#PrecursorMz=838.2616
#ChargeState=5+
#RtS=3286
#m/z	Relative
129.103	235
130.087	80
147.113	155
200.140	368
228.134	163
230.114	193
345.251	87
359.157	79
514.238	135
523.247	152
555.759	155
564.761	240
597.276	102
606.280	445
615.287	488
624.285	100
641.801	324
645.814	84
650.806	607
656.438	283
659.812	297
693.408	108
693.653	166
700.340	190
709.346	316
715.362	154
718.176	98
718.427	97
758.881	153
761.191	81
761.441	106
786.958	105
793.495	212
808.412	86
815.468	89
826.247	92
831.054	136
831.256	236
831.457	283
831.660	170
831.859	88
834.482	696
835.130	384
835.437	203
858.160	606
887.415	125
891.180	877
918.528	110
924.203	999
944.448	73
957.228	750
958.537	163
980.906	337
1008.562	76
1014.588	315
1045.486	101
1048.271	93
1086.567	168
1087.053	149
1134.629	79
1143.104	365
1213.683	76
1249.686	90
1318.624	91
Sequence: TQEKEVGDGTTTAVVVAGELLRKAEELLDQNVHPTIVVK - 0.99
Matched intensity: 69%; Bonds covered: 18 of 38; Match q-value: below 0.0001; Order not fixed by the main ion series: T1-Q2, K4-V6, G7-D8, G9-T10, E19-L28, D29-V32, P34-I36
Fragment assignments: 129.103 y1-H2O, 130.087 y1-NH3, 147.113 y1, 200.140 internal KA, 228.134 internal VAG, 230.114 b2, 345.251 y3, 359.157 b3, 514.238 b10-H2O(2+), 523.247 b10(2+), 564.761 b11-H2O(2+), 615.287 b12-H2O(2+), 650.806 b13-H2O(2+), 656.438 y6, 659.812 b13(2+), 700.340 b14-H2O(2+), 709.346 b14(2+), 715.362 b6, 758.881 b15(2+), 793.495 y7, 808.412 b16(2+), 815.468 y21(3+), 834.482 y22(3+), 858.160 y23(3+), 887.415 b8, 891.180 y24(3+), 924.203 y25(3+), 957.228 y26(3+), 958.537 y17-NH3(2+), 980.906 y27(3+), 1014.588 y28(3+), 1045.486 b10, 1048.271 y29(3+), 1213.683 y21-H2O(2+), 1249.686 y11, 1318.624 b13

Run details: Species listed for the study: Nitratidesulfovibrio vulgaris str. Hildenborough and Methanococcus maripaludis S2. The sample: treatment: monoculture; material: whole cells; medium: CCMA medium, anaerobic, 37 °C; time: stationary phase. Protein digestion was performed with trypsin. Fragmentation: HCD; instrument: Orbitrap Exploris 480.